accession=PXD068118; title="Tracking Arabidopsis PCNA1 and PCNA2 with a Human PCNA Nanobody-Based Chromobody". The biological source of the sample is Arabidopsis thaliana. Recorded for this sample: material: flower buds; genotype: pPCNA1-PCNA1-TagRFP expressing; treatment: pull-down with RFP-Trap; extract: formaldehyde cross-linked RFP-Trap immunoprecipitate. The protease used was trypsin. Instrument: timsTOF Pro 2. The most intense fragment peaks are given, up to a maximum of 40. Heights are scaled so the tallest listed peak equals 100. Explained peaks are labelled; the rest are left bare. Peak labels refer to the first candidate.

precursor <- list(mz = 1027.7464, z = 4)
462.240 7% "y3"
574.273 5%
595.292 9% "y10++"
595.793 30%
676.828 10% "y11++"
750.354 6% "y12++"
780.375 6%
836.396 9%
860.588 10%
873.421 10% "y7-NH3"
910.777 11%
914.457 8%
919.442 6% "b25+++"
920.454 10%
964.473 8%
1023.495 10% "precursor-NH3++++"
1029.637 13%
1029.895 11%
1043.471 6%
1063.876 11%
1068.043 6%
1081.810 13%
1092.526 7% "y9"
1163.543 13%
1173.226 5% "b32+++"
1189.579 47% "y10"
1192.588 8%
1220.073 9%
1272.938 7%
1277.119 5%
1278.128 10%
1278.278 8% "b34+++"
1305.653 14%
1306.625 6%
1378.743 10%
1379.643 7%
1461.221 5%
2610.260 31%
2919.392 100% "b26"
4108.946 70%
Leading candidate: VYTMGPPREELSSRSVSLTCMINGFYPSDISVEWEK 0.60 or another sequence or form 0.40